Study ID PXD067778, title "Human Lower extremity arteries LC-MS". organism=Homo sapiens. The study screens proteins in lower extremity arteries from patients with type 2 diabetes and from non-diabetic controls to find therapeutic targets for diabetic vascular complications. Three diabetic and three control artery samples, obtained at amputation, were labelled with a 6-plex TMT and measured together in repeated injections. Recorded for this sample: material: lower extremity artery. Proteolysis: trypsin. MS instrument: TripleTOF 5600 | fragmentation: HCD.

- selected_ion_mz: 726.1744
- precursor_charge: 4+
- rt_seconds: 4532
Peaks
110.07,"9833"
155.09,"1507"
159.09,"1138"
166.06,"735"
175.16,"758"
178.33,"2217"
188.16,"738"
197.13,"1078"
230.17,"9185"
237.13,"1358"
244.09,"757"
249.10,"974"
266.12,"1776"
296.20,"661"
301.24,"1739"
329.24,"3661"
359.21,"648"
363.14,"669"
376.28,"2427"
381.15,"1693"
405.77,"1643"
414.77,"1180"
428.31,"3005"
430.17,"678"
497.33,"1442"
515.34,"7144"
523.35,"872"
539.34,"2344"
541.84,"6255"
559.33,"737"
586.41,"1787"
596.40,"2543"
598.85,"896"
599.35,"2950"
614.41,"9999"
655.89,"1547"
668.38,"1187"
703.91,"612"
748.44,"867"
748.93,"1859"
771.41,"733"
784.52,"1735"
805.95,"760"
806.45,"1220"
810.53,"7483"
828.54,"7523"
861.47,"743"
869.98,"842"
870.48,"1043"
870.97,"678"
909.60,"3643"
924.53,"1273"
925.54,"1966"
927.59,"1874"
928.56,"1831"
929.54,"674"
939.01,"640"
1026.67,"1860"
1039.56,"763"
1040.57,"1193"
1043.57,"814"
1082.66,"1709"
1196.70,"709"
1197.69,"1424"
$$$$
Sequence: [TMT6plex]-VVSVLTVVHQDWLNGK[TMT6plex]EYK[TMT6plex]
Posterior probability: 0.99
Calculated monoisotopic mass: 2900.6732 Da
Explained intensity: 73%
Protein match: Immunoglobulin heavy constant gamma 2 (IGHG2, P01859)
Residues the ladder does not order: L5-T6, W12-L13, G15-K16
Labelled peaks: 110.07: immonium H, 159.09: immonium W, 230.17: tag ion, 237.13: internal VH, 244.09: internal QD, 266.12: internal HQ, 301.24: a1, 329.24: b1, 376.28: y1, 381.15: internal HQD, 428.31: b2, 430.17: internal QDW, 497.33: b3-H2O, 515.34: b3, 539.34: y2, 541.84: y5 2+, 586.41: a4, 596.40: b4-H2O, 598.85: y6 2+, 614.41: b4, 668.38: y3, 703.91: b11 2+, 748.44: y8 2+, 805.95: y9 2+, 806.45: y9 2+ isotope, 810.53: b6-H2O, 828.54: b6, 861.47: y10-NH3 2+, 869.98: y10 2+, 870.48: y10 2+ isotope, 909.60: b7-H2O, 1026.67: b8, 1082.66: y5, 1196.70: y6